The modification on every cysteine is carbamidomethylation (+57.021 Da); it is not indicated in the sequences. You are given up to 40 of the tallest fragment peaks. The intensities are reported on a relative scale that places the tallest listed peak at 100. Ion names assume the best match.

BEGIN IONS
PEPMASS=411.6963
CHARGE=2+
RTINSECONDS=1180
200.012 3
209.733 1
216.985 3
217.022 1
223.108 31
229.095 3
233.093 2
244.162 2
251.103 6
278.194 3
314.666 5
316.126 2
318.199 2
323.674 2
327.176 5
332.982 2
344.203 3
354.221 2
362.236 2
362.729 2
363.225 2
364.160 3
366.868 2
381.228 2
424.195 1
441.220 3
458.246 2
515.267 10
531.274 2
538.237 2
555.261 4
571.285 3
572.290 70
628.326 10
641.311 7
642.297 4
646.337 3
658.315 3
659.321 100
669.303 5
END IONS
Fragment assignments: 344.203 -> y2+ +YR[+6.0201], 458.246 -> y3+ +N, 515.267 -> y4+ +G, 572.290 -> y5+ +G, 659.321 -> y6+ +S, 251.103 -> b2+ +YS, 327.176 -> y2-NH3+, 441.220 -> y3-NH3+, 555.261 -> y5-NH3+, 641.311 -> y6-H2O+, 642.297 -> y6-NH3+, 233.093 -> b2-H2O+, 223.108 -> a2+, 229.095 -> internal-GGN, 316.126 -> internal-SGGN
Suggested sequence: YSGGNYR[+6.0201] (99%)
Calculated monoisotopic mass: 821.3763 Da
Precursor error: +2.1 ppm
Matched intensity: 79%
Bonds covered: 5 of 6
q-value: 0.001
Source protein: RNA-binding protein 3 (RBM3, P98179)
Protein positions: 146-152
Stretches of unproven order: Y6-R7

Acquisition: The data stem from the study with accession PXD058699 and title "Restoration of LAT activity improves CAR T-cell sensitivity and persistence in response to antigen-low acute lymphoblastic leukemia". The biological material was derived from Homo sapiens. Experimental condition: strain: Jurkat (CD22BBz CAR clone) co-incubated with NALM6; material: cells; time: 15 min co-incubation; extract: phosphopeptides (TiO2 and Fe-NTA enrichment); fraction: high pH fraction 11. The peptides result from digestion with trypsin. The instrument in this experiment was Q Exactive HF-X; ions were fragmented by HCD.